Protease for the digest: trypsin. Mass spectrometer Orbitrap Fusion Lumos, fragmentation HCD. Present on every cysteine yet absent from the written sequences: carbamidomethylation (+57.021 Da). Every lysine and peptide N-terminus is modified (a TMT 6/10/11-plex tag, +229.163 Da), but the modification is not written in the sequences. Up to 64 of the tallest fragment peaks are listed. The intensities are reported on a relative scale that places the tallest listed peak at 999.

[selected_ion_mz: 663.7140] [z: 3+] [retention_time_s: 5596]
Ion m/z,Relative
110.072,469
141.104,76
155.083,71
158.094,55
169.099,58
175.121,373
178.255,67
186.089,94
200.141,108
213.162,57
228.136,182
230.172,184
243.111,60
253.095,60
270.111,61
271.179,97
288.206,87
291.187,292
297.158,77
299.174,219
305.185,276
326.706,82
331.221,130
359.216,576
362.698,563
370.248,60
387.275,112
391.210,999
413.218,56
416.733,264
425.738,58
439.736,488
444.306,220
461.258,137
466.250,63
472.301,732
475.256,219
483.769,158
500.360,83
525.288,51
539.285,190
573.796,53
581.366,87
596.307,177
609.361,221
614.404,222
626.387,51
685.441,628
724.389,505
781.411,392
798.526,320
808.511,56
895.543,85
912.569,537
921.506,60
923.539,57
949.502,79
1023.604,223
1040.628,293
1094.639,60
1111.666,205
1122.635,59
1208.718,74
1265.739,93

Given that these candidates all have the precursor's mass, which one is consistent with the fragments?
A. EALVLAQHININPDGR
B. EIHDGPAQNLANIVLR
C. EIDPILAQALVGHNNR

EIHDGPAQNLANIVLR (B).

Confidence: secure
Fragment matches: 391.210 b5(2+), 472.301 b2, 685.441 y6, 359.216 b1, 362.698 b4(2+), 912.569 y8, 724.389 b4, 439.736 b6(2+), 110.072 Imm-H, 781.411 b5, 175.121 y1, 798.526 y7, 1040.628 y9, 305.185 b3(2+), 1023.604 y9-NH3, 614.404 y5, 609.361 b3, 444.306 a2, 475.256 b7(2+), 299.174 NLA internal, 1111.666 y10, 539.285 b8(2+), 230.172 cleaved tag, 228.136 NL internal, 596.307 b9(2+), 331.221 a1, 387.275 y3, 200.141 NL-CO internal, 271.179 y2-NH3, 186.089 AN internal, 1265.739 y12, 288.206 y2, 581.366 a3, 895.543 y8-NH3, 500.360 y4, 949.502 b7, 297.158 PAQ internal, 141.104 PA-CO internal, 1208.718 y11, 155.083 GP internal, 466.250 b7-H2O(2+), 270.111 DGP internal, 921.506 a7, 370.248 y3-NH3, 253.095 HD internal, 1094.639 y10-NH3, 243.111 QN internal, 169.099 PA internal, 213.162 IV internal, 413.218 NLAN internal, 158.094 y1-NH3